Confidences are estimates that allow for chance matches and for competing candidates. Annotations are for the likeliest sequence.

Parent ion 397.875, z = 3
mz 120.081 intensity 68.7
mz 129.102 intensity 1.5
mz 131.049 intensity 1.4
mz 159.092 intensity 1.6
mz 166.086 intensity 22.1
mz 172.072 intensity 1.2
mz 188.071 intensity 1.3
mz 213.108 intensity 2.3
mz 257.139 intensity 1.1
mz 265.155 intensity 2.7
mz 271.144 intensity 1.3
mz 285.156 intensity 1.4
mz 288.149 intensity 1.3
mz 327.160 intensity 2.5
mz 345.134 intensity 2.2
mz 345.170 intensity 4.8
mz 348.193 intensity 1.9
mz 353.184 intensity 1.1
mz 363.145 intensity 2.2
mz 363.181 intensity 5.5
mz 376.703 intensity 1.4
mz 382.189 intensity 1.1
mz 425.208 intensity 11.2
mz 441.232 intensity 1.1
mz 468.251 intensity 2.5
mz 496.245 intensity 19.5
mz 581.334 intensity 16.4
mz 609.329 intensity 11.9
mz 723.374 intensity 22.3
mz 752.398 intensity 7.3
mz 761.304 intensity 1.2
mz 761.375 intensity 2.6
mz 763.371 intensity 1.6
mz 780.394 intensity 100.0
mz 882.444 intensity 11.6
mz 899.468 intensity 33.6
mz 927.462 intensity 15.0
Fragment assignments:
  780.394 b7
  120.081 immonium F
  899.468 a8
  723.374 b6
  166.086 y1
  496.245 b4
  581.334 a5
  927.462 b8
  609.329 b5
  425.208 b3
  752.398 a7
  265.155 y2
  468.251 a4
  213.108 b3(2+)
  763.371 b7-17
  285.156 ING internal
  288.149 b2
  172.072 NG internal
  353.184 b6-18(2+)
  382.189 b7-17(2+)
Ranked matches:
  RMHAINGFVF, probability 99%
Bonds covered: 8 of 9
Protein: Hephaestin (HEPH, Q9BQS7)
Taxon: Homo sapiens
Precursor neutral mass: 1190.603 Da

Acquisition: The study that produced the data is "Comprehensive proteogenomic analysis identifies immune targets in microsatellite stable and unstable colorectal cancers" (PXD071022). The sample was sourced from Homo sapiens. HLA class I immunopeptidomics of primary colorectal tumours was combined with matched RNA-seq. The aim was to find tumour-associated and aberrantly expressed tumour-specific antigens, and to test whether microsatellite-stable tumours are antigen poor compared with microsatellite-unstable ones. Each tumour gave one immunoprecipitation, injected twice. Recorded for this sample: material: primary tumor tissue (sigmoid colon); clinical group: colon adenocarcinoma; extract: HLA class I peptides (W6/32 immunoprecipitation). Digestion protocol: none (no protease). Data were collected on Orbitrap Ascend.